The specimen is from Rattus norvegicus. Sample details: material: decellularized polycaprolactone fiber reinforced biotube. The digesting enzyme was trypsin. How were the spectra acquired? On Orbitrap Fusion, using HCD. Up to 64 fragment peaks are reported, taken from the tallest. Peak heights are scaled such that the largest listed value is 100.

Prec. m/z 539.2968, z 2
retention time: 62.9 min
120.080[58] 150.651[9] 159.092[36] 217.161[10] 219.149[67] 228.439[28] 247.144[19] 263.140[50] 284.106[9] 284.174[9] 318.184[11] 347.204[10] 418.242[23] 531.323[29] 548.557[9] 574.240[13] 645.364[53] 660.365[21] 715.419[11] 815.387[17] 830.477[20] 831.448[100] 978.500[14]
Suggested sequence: VFWNLAATR
Est. probability: 0.99
Mods: none | Formula: C51H76N14O12 | Theoretical neutral mass: 1076.5767 Da | Protein's organism: Rattus norvegicus | Neutral mass: 1076.579 Da | Residues whose order the peaks leave open: V1-F2, A7-R9
Ions assigned: 120.080 is F immonium, 159.092 is W immonium, 219.149 is a2, 247.144 is b2, 347.204 is y3, 418.242 is y4, 531.323 is y5, 645.364 is y6, 831.448 is y7